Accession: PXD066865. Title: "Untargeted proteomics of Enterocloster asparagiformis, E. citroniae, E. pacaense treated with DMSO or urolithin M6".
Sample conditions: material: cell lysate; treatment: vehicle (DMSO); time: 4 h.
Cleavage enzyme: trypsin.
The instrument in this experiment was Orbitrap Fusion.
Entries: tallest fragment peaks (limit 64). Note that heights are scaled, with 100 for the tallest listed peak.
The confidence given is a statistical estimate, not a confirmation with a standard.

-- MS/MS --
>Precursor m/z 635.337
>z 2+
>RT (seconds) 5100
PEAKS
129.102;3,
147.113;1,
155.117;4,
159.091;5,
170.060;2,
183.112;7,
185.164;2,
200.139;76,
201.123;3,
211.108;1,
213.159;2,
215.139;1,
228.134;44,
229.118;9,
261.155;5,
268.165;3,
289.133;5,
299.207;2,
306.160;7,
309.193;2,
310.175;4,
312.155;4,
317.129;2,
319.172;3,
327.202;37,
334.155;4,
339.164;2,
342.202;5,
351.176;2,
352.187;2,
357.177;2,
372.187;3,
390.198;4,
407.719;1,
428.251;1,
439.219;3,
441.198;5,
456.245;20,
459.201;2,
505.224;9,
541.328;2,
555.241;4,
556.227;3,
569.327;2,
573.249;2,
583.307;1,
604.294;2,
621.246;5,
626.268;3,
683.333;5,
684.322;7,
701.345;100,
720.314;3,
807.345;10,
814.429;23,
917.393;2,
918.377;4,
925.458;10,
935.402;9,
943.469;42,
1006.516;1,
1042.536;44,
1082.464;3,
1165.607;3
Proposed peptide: NLVEIPVDENK
Posterior probability: 0.99
PTMs: none; Order not fixed by the main ion series: N1-L2
Matched peaks:
129.102 y1-H2O
147.113 y1
185.164 int. LV-CO
200.139 a2
201.123 int. VE-CO
211.108 b2-NH3
213.159 int. LV
228.134 b2
229.118 int. VE
261.155 y2
299.207 a3
309.193 b3-H2O
310.175 b3-NH3
312.155 int. PVD
327.202 b3
342.202 int. LVE
351.176 y6(2+)
372.187 y3-H2O
390.198 y3
407.719 y7(2+)
428.251 a4
439.219 b4-NH3
441.198 int. PVDE
456.245 b4
505.224 y4
555.241 int. PVDEN
569.327 b5
604.294 y5
683.333 y6-H2O
684.322 y6-NH3
701.345 y6
814.429 y7
925.458 y8-H2O
943.469 y8
1042.536 y9